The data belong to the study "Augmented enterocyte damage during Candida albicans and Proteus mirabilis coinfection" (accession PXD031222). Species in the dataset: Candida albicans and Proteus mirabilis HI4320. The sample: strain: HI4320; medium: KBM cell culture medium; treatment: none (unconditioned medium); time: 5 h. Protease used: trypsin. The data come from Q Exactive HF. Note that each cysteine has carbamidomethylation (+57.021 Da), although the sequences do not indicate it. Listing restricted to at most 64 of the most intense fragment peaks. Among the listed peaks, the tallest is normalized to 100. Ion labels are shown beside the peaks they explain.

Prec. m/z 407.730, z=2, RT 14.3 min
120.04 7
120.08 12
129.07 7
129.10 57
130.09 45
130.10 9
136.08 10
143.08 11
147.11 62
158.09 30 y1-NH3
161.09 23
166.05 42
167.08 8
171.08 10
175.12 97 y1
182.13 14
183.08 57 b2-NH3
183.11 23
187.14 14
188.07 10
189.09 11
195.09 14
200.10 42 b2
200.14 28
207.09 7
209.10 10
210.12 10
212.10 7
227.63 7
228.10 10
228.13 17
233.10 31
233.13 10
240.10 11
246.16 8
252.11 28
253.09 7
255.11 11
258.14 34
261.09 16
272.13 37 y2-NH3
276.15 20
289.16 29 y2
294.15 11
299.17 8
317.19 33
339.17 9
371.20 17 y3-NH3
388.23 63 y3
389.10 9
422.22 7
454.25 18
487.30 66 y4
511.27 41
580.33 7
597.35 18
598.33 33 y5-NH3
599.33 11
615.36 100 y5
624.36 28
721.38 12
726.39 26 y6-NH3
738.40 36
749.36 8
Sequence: AQQVVNR - secure
Mods: none
Calculated mass: 813.4457 Da
Matched intensity: 39%
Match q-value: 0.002
Order taken from the database: A1-Q2